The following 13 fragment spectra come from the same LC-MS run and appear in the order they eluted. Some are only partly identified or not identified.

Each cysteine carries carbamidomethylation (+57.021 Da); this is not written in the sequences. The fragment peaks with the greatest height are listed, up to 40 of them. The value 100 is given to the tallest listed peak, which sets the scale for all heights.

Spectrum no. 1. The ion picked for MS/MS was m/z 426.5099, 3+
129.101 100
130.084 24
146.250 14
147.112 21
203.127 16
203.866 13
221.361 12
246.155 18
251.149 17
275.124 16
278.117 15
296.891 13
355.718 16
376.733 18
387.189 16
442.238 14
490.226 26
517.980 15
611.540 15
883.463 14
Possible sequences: none found

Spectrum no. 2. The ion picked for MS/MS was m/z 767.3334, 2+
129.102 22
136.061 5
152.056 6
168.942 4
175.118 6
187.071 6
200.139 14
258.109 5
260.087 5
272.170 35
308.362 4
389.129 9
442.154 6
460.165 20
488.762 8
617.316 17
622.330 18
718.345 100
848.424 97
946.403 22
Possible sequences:
* SDGEAKPEPSPS[Phospho]PR - 85%
* SDGEAKPEPS[Phospho]PSPR - 15%
The peaks do not settle the modification site.
Assigned peaks, assuming the first: {"y1": 175.118, "int GE": 187.071, "int AK": 200.139, "int GEA": 258.109, "b3": 260.087, "y2": 272.170, "b4": 389.129, "b5-H2O": 442.154, "b5": 460.165, "y9-H3PO4^2": 488.762, "y12-H3PO4^2": 617.316, "y6-H3PO4": 622.330, "precursor-H3PO4^2": 718.345, "y8-H3PO4": 848.424, "y8": 946.403}

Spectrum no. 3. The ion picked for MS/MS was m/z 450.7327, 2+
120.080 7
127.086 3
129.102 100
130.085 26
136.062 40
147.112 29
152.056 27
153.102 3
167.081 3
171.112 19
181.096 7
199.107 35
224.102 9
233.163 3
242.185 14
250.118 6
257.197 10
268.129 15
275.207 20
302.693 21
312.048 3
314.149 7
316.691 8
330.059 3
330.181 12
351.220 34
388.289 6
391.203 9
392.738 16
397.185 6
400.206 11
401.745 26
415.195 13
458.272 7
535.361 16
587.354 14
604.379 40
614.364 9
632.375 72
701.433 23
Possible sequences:
* TPS[Phospho]FLKK - 98%
Assigned peaks: {"imm. F": 120.080, "y1-H2O": 129.102, "y1-NH3": 130.085, "y1": 147.112, "a2": 171.112, "b2-H2O": 181.096, "b2": 199.107, "int LK": 242.185, "y2-H2O": 257.197, "b3-H3PO4": 268.129, "y2": 275.207, "y5-H3PO4^2": 302.693, "y6-H3PO4^2": 351.220, "y3": 388.289, "y6-H2O^2": 391.203, "y6^2": 400.206, "precursor-H3PO4^2": 401.745, "b4-H3PO4": 415.195, "y4": 535.361, "y5-H3PO4": 604.379, "y6-H3PO4": 701.433}

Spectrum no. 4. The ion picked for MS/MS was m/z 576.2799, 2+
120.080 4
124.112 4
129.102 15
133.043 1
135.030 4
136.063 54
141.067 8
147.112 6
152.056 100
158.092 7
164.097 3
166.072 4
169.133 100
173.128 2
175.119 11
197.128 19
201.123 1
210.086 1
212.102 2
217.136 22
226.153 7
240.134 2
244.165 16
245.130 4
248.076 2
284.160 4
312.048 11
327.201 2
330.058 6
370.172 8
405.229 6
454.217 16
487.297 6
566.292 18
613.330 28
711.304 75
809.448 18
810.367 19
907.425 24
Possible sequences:
* LMPVSAQT[Phospho]PK - 90%
Assigned peaks: {"y1-H2O": 129.102, "y1": 147.112, "a2": 217.136, "y2-H2O": 226.153, "y2": 244.165, "b2": 245.130, "int PVS": 284.160, "y3-H3PO4": 327.201, "y8-H3PO4^2": 405.229, "y8^2": 454.217, "y6-H3PO4": 613.330, "y6": 711.304, "y8-H3PO4": 809.448, "y7": 810.367, "y8": 907.425}

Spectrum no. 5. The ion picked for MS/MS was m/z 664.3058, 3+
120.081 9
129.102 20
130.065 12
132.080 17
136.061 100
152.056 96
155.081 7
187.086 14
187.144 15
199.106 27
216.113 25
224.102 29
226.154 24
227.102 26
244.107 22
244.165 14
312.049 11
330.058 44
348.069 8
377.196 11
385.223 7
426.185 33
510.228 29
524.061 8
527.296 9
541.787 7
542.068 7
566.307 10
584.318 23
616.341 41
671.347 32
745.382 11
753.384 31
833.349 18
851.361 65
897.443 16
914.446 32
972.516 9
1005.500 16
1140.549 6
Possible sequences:
* GWSGPKPGFPEPTNNT[Phospho]PK - 55%
* none of these - 45%
Assigned peaks: {"imm. F": 120.081, "y1-H2O": 129.102, "a2": 216.113, "y2-H2O": 226.154, "b2": 244.107, "y2": 244.165, "y7-H3PO4^2": 377.196, "y7^2": 426.185, "int PKPGF": 527.296, "y7-H3PO4": 753.384, "y7-H2O": 833.349, "y7": 851.361, "b9": 914.446, "b11": 1140.549}

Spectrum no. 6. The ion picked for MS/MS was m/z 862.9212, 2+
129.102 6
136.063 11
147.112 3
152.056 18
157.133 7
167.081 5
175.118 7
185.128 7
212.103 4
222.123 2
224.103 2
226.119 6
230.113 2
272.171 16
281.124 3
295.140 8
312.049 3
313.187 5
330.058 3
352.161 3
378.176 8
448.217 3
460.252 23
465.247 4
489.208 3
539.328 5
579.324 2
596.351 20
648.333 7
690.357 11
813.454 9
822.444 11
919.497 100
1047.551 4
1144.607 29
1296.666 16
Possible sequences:
* ALQTS[Phospho]PQPPEGPGLPR - 80%
* ALQT[Phospho]SPQPPEGPGLPR - 20%
The peaks do not settle the modification site.
Assigned peaks, assuming the first: {"a2": 157.133, "y1": 175.118, "b2": 185.128, "int GPG": 212.103, "int PQ": 226.119, "int QT": 230.113, "y2": 272.171, "b3": 313.187, "y9^2": 460.252, "y5": 539.328, "y6-NH3": 579.324, "y6": 596.351, "y8": 822.444, "y9": 919.497, "y10": 1047.551, "y11": 1144.607}

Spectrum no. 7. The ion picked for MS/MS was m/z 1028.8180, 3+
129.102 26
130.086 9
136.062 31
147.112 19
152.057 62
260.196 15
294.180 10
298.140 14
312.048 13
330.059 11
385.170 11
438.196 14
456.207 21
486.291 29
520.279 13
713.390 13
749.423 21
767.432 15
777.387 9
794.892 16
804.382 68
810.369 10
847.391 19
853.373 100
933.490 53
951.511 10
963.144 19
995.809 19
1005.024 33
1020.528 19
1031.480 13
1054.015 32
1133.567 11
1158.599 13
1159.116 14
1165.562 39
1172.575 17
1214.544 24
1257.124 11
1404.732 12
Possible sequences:
* DSISAVSSEKVS[Phospho]PSKSPSLSPSPPS[Phospho]PLEK - 30%
* DSISAVS[Phospho]SEKVSPSKSPSLSPSPPS[Phospho]PLEK - 10%
* DSISAVSSEKVS[Phospho]PSKSPSLSPS[Phospho]PPSPLEK - 10%
* DSISAVSS[Phospho]EKVSPSKSPSLSPSPPS[Phospho]PLEK - 5%
* none of these - 45%
The peaks do not settle the modification site.
Assigned peaks, assuming the first: {"y1-H2O": 129.102, "y1-NH3": 130.086, "y1": 147.112, "b3-H2O": 298.140, "b4-H2O": 385.170, "b5-H2O": 456.207, "y4": 486.291, "y7-H3PO4": 749.423, "y7": 847.391, "y9-H3PO4": 933.490, "y10-H3PO4": 1020.528, "y9": 1031.480, "b12-H3PO4": 1172.575, "y24-H3PO4^2": 1257.124, "y14-H3PO4": 1404.732}

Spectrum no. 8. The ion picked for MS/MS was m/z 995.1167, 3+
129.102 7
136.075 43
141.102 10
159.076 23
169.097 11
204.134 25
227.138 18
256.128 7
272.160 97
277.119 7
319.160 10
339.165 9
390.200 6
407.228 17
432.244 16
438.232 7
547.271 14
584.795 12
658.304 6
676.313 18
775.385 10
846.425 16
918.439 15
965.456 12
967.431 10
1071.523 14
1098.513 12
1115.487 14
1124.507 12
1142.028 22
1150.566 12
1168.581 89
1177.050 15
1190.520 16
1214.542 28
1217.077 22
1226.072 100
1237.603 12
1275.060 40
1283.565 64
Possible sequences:
* TGLYPASTVCPTREDS[Phospho]PPQAVEDLDGK - 90%
* TGLYPASTVCPT[Phospho]REDSPPQAVEDLDGK - 10%
The peaks do not settle the modification site.
Assigned peaks, assuming the first: {"y1-H2O": 129.102, "imm. Y": 136.075, "int PA-CO": 141.102, "b2": 159.076, "int PA": 169.097, "y2": 204.134, "int PAS": 256.128, "b3": 272.160, "y3": 319.160, "y4": 432.244, "y5": 547.271, "y11^2": 584.795, "y6-H2O": 658.304, "y6": 676.313, "y7": 775.385, "y8": 846.425, "y17-H3PO4^2": 918.439, "y17^2": 967.431, "y10": 1071.523, "y20-H3PO4^2": 1098.513, "y21-H3PO4^2": 1142.028, "y11-H2O": 1150.566, "y11": 1168.581, "y23-H3PO4^2": 1226.072, "y12-H3PO4": 1237.603, "y23^2": 1275.060}

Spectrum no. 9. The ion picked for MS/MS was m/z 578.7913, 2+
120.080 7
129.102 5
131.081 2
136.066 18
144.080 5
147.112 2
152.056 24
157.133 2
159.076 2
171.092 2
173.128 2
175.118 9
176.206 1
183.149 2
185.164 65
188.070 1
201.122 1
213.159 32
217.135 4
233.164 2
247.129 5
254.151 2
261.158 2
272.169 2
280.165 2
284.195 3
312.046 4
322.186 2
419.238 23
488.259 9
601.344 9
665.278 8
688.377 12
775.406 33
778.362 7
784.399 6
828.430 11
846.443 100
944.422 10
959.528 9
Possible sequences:
* VLASSLS[Phospho]PFR - 98%
Assigned peaks: {"imm. F": 120.080, "int AS-CO": 131.081, "int AS": 159.076, "int SL-CO": 173.128, "y1": 175.118, "a2": 185.164, "int SL": 201.122, "b2": 213.159, "b3": 284.195, "y2": 322.186, "y3": 419.238, "y4-H3PO4": 488.259, "y5-H3PO4": 601.344, "y6-H3PO4": 688.377, "y7-H3PO4": 775.406, "y8-H3PO4": 846.443, "y8": 944.422, "y9-H3PO4": 959.528}

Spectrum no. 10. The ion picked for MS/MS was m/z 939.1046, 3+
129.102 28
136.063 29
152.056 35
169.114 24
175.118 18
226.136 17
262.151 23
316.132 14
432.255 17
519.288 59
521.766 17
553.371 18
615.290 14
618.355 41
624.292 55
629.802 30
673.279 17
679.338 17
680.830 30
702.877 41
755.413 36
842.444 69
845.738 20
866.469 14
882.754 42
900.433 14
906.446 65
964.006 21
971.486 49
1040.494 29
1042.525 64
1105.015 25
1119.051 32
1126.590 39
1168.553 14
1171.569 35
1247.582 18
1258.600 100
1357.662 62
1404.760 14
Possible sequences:
* VT[Phospho]PTKESYTEEIVSEAESHVSGISR - 85%
* VTPT[Phospho]KESYTEEIVSEAESHVSGISR - 15%
The peaks do not settle the modification site.
Assigned peaks, assuming the first: {"y1": 175.118, "y2": 262.151, "y4": 432.255, "y5": 519.288, "y10^2": 521.766, "y6": 618.355, "b11-H3PO4^2": 624.292, "y12^2": 629.802, "b11^2": 673.279, "y13^2": 679.338, "b12-H3PO4^2": 680.830, "y7": 755.413, "y8": 842.444, "y23^3": 845.738, "precursor-H3PO4^3": 906.446, "y9": 971.486, "y19^2": 1040.494, "y10": 1042.525, "y20^2": 1105.015, "y11": 1171.569, "b11-H3PO4": 1247.582, "y12": 1258.600, "y13": 1357.662}

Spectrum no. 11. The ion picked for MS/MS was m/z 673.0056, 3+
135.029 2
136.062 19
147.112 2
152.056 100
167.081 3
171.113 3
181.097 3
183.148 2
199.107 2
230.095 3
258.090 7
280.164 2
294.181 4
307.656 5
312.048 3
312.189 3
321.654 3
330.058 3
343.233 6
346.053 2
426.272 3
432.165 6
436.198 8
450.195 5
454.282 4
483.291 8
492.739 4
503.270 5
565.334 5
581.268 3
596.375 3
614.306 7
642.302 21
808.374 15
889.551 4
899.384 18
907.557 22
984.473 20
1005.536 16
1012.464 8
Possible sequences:
* DRCPLPCIPTLIGT[Phospho]PVK - 99%
Assigned peaks: {"y1": 147.112, "int IPT-H2O": 294.181, "int IPT": 312.189, "b5^2": 321.654, "y3": 343.233, "y4-H3PO4": 426.272, "b3": 432.165, "b7^2": 450.195, "y9-H3PO4^2": 454.282, "y5-H3PO4": 483.291, "y9^2": 503.270, "y5": 581.268, "y6-H3PO4": 596.375, "a5": 614.306, "b5": 642.302, "b7": 899.384, "y9-H3PO4": 907.557, "a8": 984.473, "y9": 1005.536, "b8": 1012.464}

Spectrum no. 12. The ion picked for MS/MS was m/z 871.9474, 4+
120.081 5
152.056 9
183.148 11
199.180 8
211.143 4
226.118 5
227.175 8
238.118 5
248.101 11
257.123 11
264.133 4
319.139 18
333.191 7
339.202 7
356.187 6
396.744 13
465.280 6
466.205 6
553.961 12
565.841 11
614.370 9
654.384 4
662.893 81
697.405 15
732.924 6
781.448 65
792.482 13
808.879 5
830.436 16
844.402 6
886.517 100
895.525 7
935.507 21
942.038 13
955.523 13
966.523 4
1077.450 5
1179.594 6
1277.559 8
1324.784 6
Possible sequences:
* ILEGPQQSLSGS[Phospho]PLQPIPAS[Phospho]PPPQIPPGLRPR - 60%
* ILEGPQQSLS[Phospho]GSPLQPIPAS[Phospho]PPPQIPPGLRPR - 20%
* ILEGPQQS[Phospho]LSGSPLQPIPAS[Phospho]PPPQIPPGLRPR - 5%
The peaks do not settle the modification site.
Assigned peaks, assuming the first: {"int PL-CO": 183.148, "a2": 199.180, "int PL": 211.143, "int PQ": 226.118, "b2": 227.175, "int QQ": 257.123, "int PLQ": 339.202, "y7^2": 396.744, "y15^3": 553.961, "y10^2": 565.841, "y11^2": 614.370, "y12-NH3^2": 654.384, "y12^2": 662.893, "y13-H3PO4^2": 697.405, "y14-H3PO4^2": 732.924, "y15-H3PO4^2": 781.448, "y7": 792.482, "y15^2": 830.436, "y17-H3PO4^2": 886.517, "y17^2": 935.507, "b9": 966.523, "b12-H3PO4": 1179.594, "y12": 1324.784}

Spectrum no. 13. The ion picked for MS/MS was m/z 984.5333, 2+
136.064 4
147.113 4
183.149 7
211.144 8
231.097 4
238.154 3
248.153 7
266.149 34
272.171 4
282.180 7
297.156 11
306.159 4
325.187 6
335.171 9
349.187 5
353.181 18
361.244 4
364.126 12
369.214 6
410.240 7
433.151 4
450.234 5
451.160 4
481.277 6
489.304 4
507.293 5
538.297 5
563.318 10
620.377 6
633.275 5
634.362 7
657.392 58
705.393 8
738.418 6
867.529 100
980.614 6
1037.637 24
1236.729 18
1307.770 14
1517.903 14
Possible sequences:
* S[Phospho]PVSPLAAQGIPLPAQLTK - 99%
Assigned peaks: {"y1": 147.113, "int PL-CO": 183.149, "int PL": 211.144, "b3-H3PO4": 266.149, "int PLA": 282.180, "int PAQ": 297.156, "b4-H3PO4": 353.181, "y3": 361.244, "b3": 364.126, "int SPLA": 369.214, "int LPAQ": 410.240, "b4-H2O": 433.151, "b5-H3PO4": 450.234, "b4": 451.160, "int PLAAQ": 481.277, "y4": 489.304, "int PLPAQ": 507.293, "int PLAAQG": 538.297, "b6-H3PO4": 563.318, "int PLPAQL": 620.377, "y6": 657.392, "b8-H3PO4": 705.393, "y8": 867.529, "y9": 980.614, "y10": 1037.637, "y12": 1236.729, "y13": 1307.770, "y15": 1517.903}

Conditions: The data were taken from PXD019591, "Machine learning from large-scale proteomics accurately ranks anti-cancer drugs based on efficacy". Species: Homo sapiens. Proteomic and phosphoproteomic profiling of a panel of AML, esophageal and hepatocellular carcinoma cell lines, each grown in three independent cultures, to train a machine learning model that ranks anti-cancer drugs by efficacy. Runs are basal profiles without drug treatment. Proteins were subjected to digestion with trypsin. Recorded on Q Exactive Plus.